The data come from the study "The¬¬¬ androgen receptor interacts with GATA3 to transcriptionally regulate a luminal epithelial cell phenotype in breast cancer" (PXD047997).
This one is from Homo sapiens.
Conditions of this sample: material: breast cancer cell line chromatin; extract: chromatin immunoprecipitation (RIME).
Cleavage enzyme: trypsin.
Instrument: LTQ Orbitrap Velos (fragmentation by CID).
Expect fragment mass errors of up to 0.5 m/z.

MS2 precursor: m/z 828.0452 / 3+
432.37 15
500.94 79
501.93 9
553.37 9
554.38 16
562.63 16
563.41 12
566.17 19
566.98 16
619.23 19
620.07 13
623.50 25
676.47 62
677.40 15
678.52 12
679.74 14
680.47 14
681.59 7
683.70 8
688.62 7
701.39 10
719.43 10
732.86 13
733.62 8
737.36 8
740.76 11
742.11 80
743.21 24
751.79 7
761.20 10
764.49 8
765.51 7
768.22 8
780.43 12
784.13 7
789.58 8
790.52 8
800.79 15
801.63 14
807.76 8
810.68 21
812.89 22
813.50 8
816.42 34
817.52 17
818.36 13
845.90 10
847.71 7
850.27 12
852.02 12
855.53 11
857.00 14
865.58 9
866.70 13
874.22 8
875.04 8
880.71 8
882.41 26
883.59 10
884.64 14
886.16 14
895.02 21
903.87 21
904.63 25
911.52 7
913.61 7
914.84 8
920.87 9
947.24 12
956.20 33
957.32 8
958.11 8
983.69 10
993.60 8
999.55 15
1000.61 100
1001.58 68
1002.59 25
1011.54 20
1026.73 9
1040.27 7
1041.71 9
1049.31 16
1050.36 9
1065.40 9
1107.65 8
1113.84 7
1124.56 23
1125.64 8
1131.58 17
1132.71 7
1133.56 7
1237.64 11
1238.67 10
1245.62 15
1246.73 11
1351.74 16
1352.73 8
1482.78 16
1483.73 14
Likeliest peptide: EQQN[+0.9840]AFYEILNMPNLN[+0.9840]EEQR
Match probability: 0.45
Other candidates: EQ[+0.9840]QNAFYEILNMPNLN[+0.9840]EEQR, probability 0.20; EQQ[+0.9840]NAFYEILNMPNLN[+0.9840]EEQR, probability 0.15; EQQN[+0.9840]AFYEILNMPNLNEEQ[+0.9840]R, probability 0.05; none of these, probability 0.15
From protein: Immunoglobulin G-binding protein A (spa, P38507)
Residues: 161-180
Species: Staphylococcus aureus
Measured neutral mass: 2481.114 Da
Marked peaks for the first candidate:
432.37 → y3
500.94 → y8++
554.38 → b5-H2O
623.50 → y10++
676.47 → y5 or b11++
701.39 → b6-H2O
719.43 → b6
742.11 → b12++
789.58 → y6
847.71 → b14++
882.41 → b7 or y14++
956.20 → y15++
993.60 → b8-H2O
1000.61 → y8
1001.58 → y8 isotope
1011.54 → b8
1040.27 → y17-H2O++
1049.31 → y17++
1124.56 → b9
1125.64 → b9 isotope
1131.58 → y9
1132.71 → y9 isotope
1237.64 → b10
1238.67 → b10 isotope
1245.62 → y10
1246.73 → y10 isotope
1351.74 → b11
1352.73 → b11 isotope
1482.78 → b12
1483.73 → b12 isotope